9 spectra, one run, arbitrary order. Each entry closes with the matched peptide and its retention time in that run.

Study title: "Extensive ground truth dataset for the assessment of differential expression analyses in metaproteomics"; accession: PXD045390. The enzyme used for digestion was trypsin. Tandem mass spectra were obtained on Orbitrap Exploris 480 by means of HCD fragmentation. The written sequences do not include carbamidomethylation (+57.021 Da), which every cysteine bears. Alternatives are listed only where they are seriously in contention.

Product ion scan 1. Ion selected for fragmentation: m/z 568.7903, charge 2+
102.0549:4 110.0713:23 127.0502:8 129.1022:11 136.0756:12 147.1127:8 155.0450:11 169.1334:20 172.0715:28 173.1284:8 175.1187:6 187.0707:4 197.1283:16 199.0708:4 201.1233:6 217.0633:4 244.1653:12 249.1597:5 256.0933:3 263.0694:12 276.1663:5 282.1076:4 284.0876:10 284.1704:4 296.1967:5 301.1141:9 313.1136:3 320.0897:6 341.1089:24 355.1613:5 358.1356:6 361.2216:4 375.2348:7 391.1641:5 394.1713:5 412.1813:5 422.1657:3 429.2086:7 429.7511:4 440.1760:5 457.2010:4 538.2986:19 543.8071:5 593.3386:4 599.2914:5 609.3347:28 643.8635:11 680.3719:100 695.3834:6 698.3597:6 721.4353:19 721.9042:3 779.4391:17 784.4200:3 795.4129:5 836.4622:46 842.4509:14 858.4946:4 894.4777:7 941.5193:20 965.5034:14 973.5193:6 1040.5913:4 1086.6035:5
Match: GNEGVAAYVTR [confident]
Peak annotations: imm. E at 102.05; imm. Y at 136.08; b2-NH3 at 155.05; b2 at 172.07; int(VT-CO) at 173.13; y1 at 175.12; int(EG) at 187.07; int(VT) at 201.12; y2 at 276.17; b3-NH3 at 284.09; b3 at 301.11; b4-NH3 at 341.11; b4 at 358.14; y3 at 375.23; a5 at 429.21; b5-NH3 at 440.18; b5 at 457.20; y4 at 538.30; y5 at 609.33; y6 at 680.37; y7 at 779.44; y8 at 836.46; y9 at 965.50
Looks chimeric with: M[+15.9949]DGVTVIDHPLVQHK [z=3] - y1 at 147.11; b2 at 263.07; y2 at 284.17; b3 at 320.09; y6 at 721.44; y7 at 858.49; y8 at 973.52; y9 at 1086.60
Retention time: 56.6 min

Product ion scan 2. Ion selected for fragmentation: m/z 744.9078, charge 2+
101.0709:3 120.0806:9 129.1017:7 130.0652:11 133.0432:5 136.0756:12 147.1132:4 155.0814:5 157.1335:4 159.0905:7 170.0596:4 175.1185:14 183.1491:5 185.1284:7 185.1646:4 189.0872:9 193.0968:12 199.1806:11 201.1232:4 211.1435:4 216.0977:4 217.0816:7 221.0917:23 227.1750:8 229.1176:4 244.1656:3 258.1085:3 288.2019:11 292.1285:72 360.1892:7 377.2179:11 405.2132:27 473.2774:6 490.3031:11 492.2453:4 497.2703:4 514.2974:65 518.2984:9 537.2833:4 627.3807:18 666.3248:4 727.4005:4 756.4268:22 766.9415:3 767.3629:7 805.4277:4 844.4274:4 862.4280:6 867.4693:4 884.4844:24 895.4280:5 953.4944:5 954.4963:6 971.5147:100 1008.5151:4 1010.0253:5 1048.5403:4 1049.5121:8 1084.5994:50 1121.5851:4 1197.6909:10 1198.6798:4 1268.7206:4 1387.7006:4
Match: GYALLSQEIPELR [confident]
Peak annotations: imm. Q at 101.07; imm. Y at 136.08; int(AL-CO) at 157.13; y1 at 175.12; int(IP-CO) at 183.15; int(AL) at 185.13; a2 at 193.10; int(LL-CO) at 199.18; int(LS) at 201.12; int(IP) at 211.14; int(SQ) at 216.10; b2 at 221.09; int(LL) at 227.18; int(QE) at 258.11; y2 at 288.20; b3 at 292.13; a4 at 377.22; b4 at 405.21; a5 at 490.30; y4-NH3 at 497.27; y4 at 514.30; b5 at 518.30; y5 at 627.38; y6 at 756.43; b8-H2O at 844.43; b8 at 862.43; y7 at 884.48; y8-H2O at 953.49; y8-NH3 at 954.50; y8 at 971.51; y9 at 1084.60; y10 at 1197.69; y11 at 1268.72
Looks chimeric with: SEGNFVTIHELLQTETFGGR [z=3] - b2 at 217.08; y6 at 666.32; y7 at 767.36; y8 at 895.43; y9 at 1008.52; y12 at 1387.70
Retention time: 107.7 min

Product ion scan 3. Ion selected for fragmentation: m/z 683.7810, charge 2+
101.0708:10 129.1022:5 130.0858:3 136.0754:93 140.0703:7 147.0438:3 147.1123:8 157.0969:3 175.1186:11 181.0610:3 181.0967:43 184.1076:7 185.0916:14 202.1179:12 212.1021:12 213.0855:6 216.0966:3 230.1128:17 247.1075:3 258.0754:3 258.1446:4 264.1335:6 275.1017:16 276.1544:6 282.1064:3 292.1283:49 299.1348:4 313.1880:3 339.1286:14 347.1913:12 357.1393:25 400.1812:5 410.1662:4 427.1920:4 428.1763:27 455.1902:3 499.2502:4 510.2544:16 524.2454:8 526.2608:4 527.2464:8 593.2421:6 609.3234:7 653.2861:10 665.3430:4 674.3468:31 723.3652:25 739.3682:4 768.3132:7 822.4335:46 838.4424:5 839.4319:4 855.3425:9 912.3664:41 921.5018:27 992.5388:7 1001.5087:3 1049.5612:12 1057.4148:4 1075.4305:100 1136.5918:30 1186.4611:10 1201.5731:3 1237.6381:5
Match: YQYGSDESFDR [confident]
Peak annotations: imm. Q at 101.07; imm. Y at 136.08; y1 at 175.12; a2 at 264.13; b2-NH3 at 275.10; b2 at 292.13; a3 at 427.19; y7 2+ at 428.18; b3 at 455.19; y4 at 524.25; y10-H2O 2+ at 593.24; y5 at 653.29; y6 at 768.31; y7 at 855.34; y8 at 912.37; y9-H2O at 1057.41; y9 at 1075.43; y10-NH3 at 1186.46
Looks chimeric with: QTSGAVVNVYAEK [z=2] - y1 at 147.11; b2 at 230.11; y2 at 276.15; y3 at 347.19; y4 at 510.25; y5 at 609.32; y6 at 723.37; y7 at 822.43; y8 at 921.50; y9 at 992.54; y10 at 1049.56; y11 at 1136.59; y12 at 1237.64
Retention time: 56.2 min

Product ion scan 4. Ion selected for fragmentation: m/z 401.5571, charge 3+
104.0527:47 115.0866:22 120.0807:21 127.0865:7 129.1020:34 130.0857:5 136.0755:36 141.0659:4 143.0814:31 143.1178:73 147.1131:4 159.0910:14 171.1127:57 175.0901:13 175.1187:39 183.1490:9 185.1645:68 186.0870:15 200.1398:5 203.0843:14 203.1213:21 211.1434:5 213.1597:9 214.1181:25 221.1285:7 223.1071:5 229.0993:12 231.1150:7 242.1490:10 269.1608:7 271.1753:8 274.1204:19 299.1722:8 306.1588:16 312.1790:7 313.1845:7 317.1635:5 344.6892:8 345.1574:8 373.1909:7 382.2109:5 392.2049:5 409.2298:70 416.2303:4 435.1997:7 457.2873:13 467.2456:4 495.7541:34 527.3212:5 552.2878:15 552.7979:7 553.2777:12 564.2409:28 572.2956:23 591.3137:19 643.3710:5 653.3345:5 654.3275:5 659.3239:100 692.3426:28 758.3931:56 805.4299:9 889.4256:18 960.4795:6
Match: VIGGALKEEMR [confident]
Peak annotations: imm. M at 104.05; y1 at 175.12; a2 at 185.16; int(GGA) at 186.09; b2 at 213.16; int(IGGA) at 299.17; y2 at 306.16; y3 at 435.20; y8 2+ at 467.25; y9 2+ at 495.75; y10 2+ at 552.29; y4 at 564.24; y5 at 692.34; y6 at 805.43
Looks chimeric with: VAAAMVSYPHR [z=3] - b2 at 171.11; b3 at 242.15; y2 at 312.18; b4 at 313.18; y3 at 409.23; y4 at 572.30; y5 at 659.32; y6 at 758.39
Retention time: 50.1 min

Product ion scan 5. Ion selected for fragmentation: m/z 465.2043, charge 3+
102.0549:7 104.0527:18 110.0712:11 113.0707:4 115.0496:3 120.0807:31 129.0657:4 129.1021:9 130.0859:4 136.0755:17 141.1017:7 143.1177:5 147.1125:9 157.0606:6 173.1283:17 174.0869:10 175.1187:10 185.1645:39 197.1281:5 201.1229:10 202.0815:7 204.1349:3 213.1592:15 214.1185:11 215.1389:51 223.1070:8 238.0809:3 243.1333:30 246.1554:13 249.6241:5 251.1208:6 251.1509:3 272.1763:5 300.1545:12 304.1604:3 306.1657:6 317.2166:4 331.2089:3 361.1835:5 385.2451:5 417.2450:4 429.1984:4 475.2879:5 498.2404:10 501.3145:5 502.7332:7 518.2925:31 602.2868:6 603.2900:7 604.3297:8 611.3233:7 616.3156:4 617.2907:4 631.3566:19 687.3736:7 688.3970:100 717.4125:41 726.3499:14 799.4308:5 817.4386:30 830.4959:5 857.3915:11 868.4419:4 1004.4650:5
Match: NSGMFMDIHDAR [confident]
Peak annotations: imm. M at 104.05; imm. H at 110.07; imm. F at 120.08; a2 at 174.09; y1 at 175.12; b2 at 202.08; y2 at 246.16; y4 2+ at 249.62; y5 2+ at 306.17; y3 at 361.18; y7 2+ at 429.20; y4 at 498.24; y8 2+ at 502.73; y5 at 611.32; y6 at 726.35; y7 at 857.39; y8 at 1004.47
Looks chimeric with: VILEGTGLK [z=2] - y1 at 147.11; b2 at 213.16; y3 at 317.22; y5 at 475.29; y6 at 604.33; y7 at 717.41; y8 at 830.50
Retention time: 64.6 min

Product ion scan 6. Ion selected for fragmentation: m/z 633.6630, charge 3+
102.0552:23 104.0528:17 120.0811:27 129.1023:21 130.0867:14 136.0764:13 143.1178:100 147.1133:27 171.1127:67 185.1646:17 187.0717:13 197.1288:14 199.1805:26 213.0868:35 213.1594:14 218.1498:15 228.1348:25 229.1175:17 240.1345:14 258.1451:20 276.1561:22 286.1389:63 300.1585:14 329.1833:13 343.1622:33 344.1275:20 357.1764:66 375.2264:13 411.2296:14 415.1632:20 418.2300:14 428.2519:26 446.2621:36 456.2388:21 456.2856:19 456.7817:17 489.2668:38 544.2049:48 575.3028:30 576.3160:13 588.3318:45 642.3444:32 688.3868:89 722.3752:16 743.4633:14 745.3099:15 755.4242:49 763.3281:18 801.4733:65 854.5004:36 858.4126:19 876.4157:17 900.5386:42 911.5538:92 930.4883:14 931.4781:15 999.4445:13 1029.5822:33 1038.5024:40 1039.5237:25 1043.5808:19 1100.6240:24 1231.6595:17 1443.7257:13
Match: GLDAVPDMAEVLIEAVEK [confident]
Peak annotations: imm. E at 102.06; imm. M at 104.05; y1-H2O at 129.10; y1-NH3 at 130.09; a2 at 143.12; y1 at 147.11; b2 at 171.11; int(VL-CO) at 185.16; int(DA) at 187.07; int(VP) at 197.13; int(PD) at 213.09; int(VL) at 213.16; int(LD) at 229.12; a3 at 258.15; y2 at 276.16; b3 at 286.14; a4 at 329.18; int(PDM) at 344.13; b4 at 357.18; y3 at 375.23; int(PDMA) at 415.16; y4-H2O at 428.25; y4 at 446.26; b5 at 456.24; int(PDMAE) at 544.20; y5 at 575.30; y6 at 688.39; y13 2+ at 722.38; y7 at 801.47; y8 at 900.54; b10 at 999.44; y9 at 1029.58; y10 at 1100.62; y11 at 1231.66; y13 at 1443.73
Looks chimeric with: IKADDVIVIDNLVAAEAK [z=3] - y2 at 218.15; y4 at 418.23; y5 at 489.27; y6 at 588.33; b6 at 642.34; b7 at 755.42; b8 at 854.50; y9 at 930.49
Retention time: 130.5 min

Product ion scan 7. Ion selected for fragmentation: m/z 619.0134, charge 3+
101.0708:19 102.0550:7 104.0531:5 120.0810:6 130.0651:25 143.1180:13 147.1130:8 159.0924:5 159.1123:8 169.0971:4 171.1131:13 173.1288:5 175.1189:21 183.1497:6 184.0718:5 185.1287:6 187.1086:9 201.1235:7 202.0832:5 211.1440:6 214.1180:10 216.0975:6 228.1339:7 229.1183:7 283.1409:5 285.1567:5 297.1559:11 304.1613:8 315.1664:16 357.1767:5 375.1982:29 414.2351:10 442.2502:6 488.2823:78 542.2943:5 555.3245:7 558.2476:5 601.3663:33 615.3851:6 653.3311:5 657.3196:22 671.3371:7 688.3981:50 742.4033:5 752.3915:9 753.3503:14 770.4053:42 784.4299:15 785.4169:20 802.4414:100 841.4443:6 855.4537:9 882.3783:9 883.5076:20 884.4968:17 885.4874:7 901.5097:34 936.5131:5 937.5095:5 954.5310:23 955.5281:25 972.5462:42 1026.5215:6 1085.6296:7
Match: VSQVQDLIAVNSILAER [confident]
Peak annotations: imm. Q at 101.07; imm. E at 102.06; int(AV-CO) at 143.12; a2 at 159.11; b2-H2O at 169.10; int(AV) at 171.11; int(SI-CO) at 173.13; y1 at 175.12; int(NS-H2O) at 184.07; int(IA) at 185.13; b2 at 187.11; int(SI) at 201.12; int(NS) at 202.08; int(VN) at 214.12; int(SQ) at 216.10; int(QV) at 228.13; int(DL) at 229.12; int(AVN) at 285.16; b3-H2O at 297.16; y2 at 304.16; b3 at 315.17; int(QDL) at 357.18; y3 at 375.20; b4 at 414.24; y8-H2O 2+ at 442.25; y4 at 488.28; b5 at 542.29; y5 at 601.37; b6 at 657.32; y6 at 688.40; b7-H2O at 752.39; b7 at 770.41; y7-H2O at 784.43; y7-NH3 at 785.42; y7 at 802.44; y8-H2O at 883.51; y8 at 901.51; b9-H2O at 936.51; b9-H2O 13C at 937.51; b9 at 954.53; y9-NH3 at 955.53; y9 at 972.55; y10 at 1085.63
Retention time: 116.8 min

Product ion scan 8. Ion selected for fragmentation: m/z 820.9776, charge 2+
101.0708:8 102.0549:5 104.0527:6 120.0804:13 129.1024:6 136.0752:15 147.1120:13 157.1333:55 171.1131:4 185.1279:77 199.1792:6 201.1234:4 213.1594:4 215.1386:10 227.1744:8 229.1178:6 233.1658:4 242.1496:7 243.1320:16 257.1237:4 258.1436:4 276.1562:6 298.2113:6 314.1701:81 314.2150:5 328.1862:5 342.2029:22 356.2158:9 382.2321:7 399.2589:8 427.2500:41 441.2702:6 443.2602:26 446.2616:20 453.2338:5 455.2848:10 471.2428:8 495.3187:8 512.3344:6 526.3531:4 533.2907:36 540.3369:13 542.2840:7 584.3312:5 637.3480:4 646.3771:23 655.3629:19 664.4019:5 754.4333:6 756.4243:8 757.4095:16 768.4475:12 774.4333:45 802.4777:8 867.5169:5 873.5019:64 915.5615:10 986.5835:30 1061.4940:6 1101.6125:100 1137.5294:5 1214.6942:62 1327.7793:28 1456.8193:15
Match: ALELLDLVQLSGLEK [confident]
Peak annotations: imm. Q at 101.07; imm. E at 102.05; y1-H2O at 129.10; y1 at 147.11; a2 at 157.13; int(GL) at 171.11; b2 at 185.13; int(LL-CO) at 199.18; int(LS) at 201.12; int(LV) at 213.16; int(LE-CO) at 215.14; int(LL) at 227.17; int(LD) at 229.12; int(QL) at 242.15; int(LE) at 243.13; y2-H2O at 258.14; y2 at 276.16; b3 at 314.17; int(DLV) at 328.19; int(LLD) at 342.20; int(LEL) at 356.22; a4 at 399.26; b4 at 427.25; int(LDLV) at 441.27; y4 at 446.26; int(LLDL) at 455.28; int(ELLD) at 471.24; y5 at 533.29; b5 at 540.34; b6-H2O at 637.35; y6 at 646.38; b6 at 655.36; y7-H2O at 756.42; y7-NH3 at 757.41; b7 at 768.45; y7 at 774.43; b8 at 867.52; y8 at 873.50; y9 at 986.58; y10 at 1101.61; y11 at 1214.69; y12 at 1327.78; y13 at 1456.82
Retention time: 126.5 min

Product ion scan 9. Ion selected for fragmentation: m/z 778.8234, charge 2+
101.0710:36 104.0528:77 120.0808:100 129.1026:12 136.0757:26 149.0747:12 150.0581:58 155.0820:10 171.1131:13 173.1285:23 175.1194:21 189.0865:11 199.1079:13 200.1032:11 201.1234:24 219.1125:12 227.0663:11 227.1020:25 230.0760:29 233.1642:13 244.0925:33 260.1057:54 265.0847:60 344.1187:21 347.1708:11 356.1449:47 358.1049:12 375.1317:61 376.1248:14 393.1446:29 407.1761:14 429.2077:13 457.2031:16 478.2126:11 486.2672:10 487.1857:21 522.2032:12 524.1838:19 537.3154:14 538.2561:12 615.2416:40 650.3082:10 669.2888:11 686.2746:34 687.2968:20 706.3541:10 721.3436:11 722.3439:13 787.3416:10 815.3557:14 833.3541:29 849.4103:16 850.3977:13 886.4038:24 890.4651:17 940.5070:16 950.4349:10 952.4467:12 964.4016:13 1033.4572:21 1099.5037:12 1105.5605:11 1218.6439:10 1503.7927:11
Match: VTPEEMQAFMQDM [confident]
Peak annotations: imm. Q at 101.07; imm. M at 104.05; imm. F at 120.08; y1 at 150.06; a2 at 173.13; b2 at 201.12; y2 at 265.08; int(QAF) at 347.17; int(PEE) at 356.14; y3-H2O at 375.13; y3 at 393.14; int(FMQ) at 407.18; int(MQAF) at 478.21; int(PEEM) at 487.19; int(FMQD) at 522.20; y4 at 524.18; b5-H2O at 538.26; int(PEEMQ) at 615.24; b6-H2O at 669.29; b6 at 687.30; b7 at 815.36; b8 at 886.40; b9 at 1033.46
Retention time: 123.5 min